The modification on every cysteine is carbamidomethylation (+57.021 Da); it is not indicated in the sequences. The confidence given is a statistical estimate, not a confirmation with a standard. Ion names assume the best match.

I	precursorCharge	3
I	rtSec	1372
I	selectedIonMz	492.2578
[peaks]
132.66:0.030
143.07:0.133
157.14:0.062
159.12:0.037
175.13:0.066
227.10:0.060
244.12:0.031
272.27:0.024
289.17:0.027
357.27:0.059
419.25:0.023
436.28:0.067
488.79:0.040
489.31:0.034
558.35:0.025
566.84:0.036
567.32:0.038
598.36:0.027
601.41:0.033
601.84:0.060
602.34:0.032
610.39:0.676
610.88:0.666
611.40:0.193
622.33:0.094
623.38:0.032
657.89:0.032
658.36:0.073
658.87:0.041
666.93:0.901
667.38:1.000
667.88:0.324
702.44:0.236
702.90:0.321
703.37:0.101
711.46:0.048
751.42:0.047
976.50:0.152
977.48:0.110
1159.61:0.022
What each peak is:
m/z 175.13: y1 +R
m/z 289.17: y2 +N
m/z 436.28: y3 +F
m/z 622.33: y4 +W
m/z 751.42: y5 +E
m/z 976.50: y7 +PQ
m/z 488.79: y7^2
m/z 566.84: y8^2 +R
m/z 610.39: y9^2 +S
m/z 666.93: y10^2 +I
m/z 702.44: y11^2 +A
m/z 143.07: b2 +AA
m/z 157.14: y1-H2O
m/z 419.25: y3-NH3
m/z 601.41: y9-H2O^2
m/z 657.89: y10-H2O^2
m/z 159.12: immonium W
m/z 623.38: y4 M+1
m/z 977.48: y7 M+1
Rank 1: AAISRPQEWFNR, 99%
Theoretical neutral mass: 1473.7477 Da
Intensity explained: 47%
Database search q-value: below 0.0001
Source protein: ferredoxin--NADP(+) reductase (Nmar_0253, A9A321)
Location: 191-202
Organism: Nitrosopumilus maritimus
Measured neutral mass: 1473.752 Da

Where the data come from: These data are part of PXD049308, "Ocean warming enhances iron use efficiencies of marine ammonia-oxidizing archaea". Material from Nitrosopumilus maritimus SCM1 was analysed. The sample: strain: SCM1; material: whole cells; medium: trace metal clean medium with 1 mM ammonia. Digestion of the proteins employed trypsin. Note that the instrument was Orbitrap Fusion. Fragments were measured at unit resolution, so match them within 0.5 m/z.